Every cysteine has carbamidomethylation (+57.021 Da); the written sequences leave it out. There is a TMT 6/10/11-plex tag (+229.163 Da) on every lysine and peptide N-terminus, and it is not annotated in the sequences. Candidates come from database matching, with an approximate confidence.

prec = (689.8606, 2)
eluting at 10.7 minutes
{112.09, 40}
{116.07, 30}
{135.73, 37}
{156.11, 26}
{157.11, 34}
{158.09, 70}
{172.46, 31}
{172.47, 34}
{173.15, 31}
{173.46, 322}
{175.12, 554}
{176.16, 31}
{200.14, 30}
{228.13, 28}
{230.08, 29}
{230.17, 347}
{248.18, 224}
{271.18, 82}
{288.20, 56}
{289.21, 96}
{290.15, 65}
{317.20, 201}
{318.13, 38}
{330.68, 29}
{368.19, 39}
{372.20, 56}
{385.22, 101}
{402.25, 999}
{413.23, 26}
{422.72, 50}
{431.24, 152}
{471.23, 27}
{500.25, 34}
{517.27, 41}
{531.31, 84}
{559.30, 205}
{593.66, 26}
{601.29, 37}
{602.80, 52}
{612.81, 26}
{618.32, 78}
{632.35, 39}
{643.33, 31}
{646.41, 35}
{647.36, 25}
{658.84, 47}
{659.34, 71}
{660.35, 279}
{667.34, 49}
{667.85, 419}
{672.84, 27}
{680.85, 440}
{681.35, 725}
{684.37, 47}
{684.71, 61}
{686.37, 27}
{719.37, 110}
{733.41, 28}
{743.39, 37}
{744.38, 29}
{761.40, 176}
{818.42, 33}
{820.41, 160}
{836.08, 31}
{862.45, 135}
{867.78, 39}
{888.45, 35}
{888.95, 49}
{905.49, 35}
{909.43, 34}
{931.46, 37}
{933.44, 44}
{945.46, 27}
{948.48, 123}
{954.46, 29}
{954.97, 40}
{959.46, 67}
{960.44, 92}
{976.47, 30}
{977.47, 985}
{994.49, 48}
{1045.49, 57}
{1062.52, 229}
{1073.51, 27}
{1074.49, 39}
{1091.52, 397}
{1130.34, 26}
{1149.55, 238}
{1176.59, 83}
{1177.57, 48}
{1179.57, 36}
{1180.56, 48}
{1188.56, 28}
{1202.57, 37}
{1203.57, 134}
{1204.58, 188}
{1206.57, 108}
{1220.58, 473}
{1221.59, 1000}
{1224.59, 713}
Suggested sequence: SNQTTTDNLR [99%]
Modifications: only the fixed ones
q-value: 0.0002
Source protein: CCR4-NOT transcription complex subunit 10 (CNOT10, Q9H9A5)
Organism: Homo sapiens
Neutral mass: 1377.707 Da
Order not fixed by the main ion series: none
Fragment assignments:
ion	m/z
y1	175.12
y2	288.20
y3	402.25
y4	517.27
y5	618.32
y6	719.37
y7	820.41
y8	948.48
y9	1062.52
b1	317.20
b2	431.24
b3	559.30
b4	660.35
b5	761.40
b6	862.45
b7	977.47
b8	1091.52
y1-18	157.11
y1-17	158.09
y2-17	271.18
y3-17	385.22
y4-17	500.25
y5-17	601.29
y9-17	1045.49
b2-18	413.23
b4-17	643.33
b5-18	743.39
b7-18	959.46
b7-17	960.44
b8-18	1073.51
b8-17	1074.49
a1	289.21
a3	531.31
a4	632.35
parent-18^2	680.85
parent-17^2	681.35
NL-28 internal	200.14
NL internal	228.13
DN internal	230.08
TTD internal	318.13
imm(R-17)	112.09
intact tag	230.17

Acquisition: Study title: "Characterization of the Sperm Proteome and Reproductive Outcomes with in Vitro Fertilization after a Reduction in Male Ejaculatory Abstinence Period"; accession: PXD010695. Sample: Homo sapiens. Conditions of this sample: material: sperm from semen; clinical group: normal. Protease used: trypsin. The mass spectrometer used was Orbitrap Fusion, with HCD as the fragmentation method.